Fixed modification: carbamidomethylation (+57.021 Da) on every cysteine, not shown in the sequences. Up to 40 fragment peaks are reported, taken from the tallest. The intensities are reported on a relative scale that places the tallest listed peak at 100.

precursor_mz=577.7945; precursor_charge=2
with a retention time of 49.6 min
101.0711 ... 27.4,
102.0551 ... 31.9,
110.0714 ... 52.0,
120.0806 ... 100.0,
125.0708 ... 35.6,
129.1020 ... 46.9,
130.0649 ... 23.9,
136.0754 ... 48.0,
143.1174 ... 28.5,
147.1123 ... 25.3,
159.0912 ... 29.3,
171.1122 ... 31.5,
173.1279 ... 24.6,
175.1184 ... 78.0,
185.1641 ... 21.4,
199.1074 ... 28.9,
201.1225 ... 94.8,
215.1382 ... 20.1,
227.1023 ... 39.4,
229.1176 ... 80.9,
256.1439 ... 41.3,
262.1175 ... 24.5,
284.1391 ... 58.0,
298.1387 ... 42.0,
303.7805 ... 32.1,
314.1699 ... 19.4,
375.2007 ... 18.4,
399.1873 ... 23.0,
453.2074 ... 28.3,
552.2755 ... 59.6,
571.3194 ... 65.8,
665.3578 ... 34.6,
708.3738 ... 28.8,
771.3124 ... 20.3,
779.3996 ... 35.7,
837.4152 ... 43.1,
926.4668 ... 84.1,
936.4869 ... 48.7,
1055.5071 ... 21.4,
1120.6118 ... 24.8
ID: VEFNLVYDR
How sure: 0.99
Mods: none
Formula: C53H79N13O16
Monoisotopic mass: 1153.5768 Da
Precursor mass error: -2.0 ppm
Explained intensity: 46%
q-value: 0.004
Specificity: one end was not made by the enzyme
Order taken from the database: Y7-D8
Fragment annotation: 175.1184 is y1, 453.2074 is y3, 552.2755 is y4, 665.3578 is y5, 779.3996 is y6, 926.4668 is y7, 1055.5071 is y8, 229.1176 is b2, 201.1225 is a2, 262.1175 is internal-FN, 375.2007 is internal-FNL, 102.0551 is imm. E, 120.0806 is imm. F, 136.0754 is imm. Y

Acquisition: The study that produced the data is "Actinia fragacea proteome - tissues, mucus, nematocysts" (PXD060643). Taxon: Actinia fragacea. Experimental condition: extract: SDT buffer protein extract, trypsin digest. Proteins were cut into peptides with trypsin. Which instrument and fragmentation? Q Exactive HF and HCD.